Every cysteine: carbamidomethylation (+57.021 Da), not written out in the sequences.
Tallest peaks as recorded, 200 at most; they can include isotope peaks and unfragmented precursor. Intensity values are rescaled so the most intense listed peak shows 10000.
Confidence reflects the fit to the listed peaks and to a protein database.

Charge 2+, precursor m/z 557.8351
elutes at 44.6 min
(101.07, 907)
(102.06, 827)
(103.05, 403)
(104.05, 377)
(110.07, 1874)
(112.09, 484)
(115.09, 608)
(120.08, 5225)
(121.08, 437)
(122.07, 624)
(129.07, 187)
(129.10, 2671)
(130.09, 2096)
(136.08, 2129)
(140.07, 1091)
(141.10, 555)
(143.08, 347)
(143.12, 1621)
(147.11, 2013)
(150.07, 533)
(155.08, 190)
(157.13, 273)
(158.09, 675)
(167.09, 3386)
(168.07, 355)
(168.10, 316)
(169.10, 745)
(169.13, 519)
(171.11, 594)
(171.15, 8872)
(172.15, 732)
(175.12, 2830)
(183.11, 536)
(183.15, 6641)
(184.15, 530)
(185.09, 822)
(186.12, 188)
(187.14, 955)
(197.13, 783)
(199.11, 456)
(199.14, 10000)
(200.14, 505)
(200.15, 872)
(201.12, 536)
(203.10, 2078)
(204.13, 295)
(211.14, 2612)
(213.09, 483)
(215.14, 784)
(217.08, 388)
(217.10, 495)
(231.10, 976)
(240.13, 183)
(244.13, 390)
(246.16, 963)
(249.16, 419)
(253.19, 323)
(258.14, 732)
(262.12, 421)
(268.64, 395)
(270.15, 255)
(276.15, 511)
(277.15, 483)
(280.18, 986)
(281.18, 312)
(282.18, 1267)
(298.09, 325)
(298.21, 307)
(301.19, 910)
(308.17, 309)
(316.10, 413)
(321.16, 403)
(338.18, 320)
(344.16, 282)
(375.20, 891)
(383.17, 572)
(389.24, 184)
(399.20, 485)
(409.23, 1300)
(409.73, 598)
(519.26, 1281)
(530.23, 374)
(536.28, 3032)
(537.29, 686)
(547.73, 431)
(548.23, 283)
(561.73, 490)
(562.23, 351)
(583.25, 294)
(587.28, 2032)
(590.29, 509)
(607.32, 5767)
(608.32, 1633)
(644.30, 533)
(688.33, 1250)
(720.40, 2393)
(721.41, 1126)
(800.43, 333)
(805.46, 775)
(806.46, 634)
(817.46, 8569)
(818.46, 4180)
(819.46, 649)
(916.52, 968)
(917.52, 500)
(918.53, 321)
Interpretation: VVVPIAPTYR 99%
Chemical formula: C53H87N13O13
Precursor error: +0.9 ppm
Matched intensity: 59%
Bonds covered: 7 of 9
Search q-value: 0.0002
Protein match: Proline-rich protein 33 (Prr33, Q8C494)
Location: 61-70
Protein's organism: Mus musculus
Precursor neutral mass: 1113.656 Da
Ions assigned: {"175.12": "y1", "338.18": "y2", "536.28": "y4", "607.32": "y5", "720.40": "y6", "817.46": "y7", "409.23": "y7 2+", "916.52": "y8", "199.14": "b2", "298.21": "b3", "158.09": "y1-NH3", "321.16": "y2-NH3", "519.26": "y4-NH3", "590.29": "y5-NH3", "800.43": "y7-NH3", "171.15": "a2", "141.10": "int AP-CO", "169.10": "int AP", "169.13": "int VP-CO", "171.11": "int PT-CO", "183.15": "int PI-CO", "197.13": "int VP", "199.11": "int PT", "211.14": "int PI", "270.15": "int APT", "282.18": "int PIA", "112.09": "Imm-R-NH3", "136.08": "Imm-Y", "172.15": "a2 iso1", "184.15": "int PI-CO iso1", "200.15": "b2 iso1", "409.73": "y7 2+ iso1", "537.29": "y4 iso1", "608.32": "y5 iso1", "721.41": "y6 iso1", "818.46": "y7 iso1", "819.46": "y7 iso2", "917.52": "y8 iso1", "918.53": "y8 iso2"}

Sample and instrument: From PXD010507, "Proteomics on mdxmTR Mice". Derived from Mus musculus. Recorded for this sample: strain: mdxmTR; material: skeletal muscle. Protein cleavage by trypsin. These spectra were measured on Q Exactive.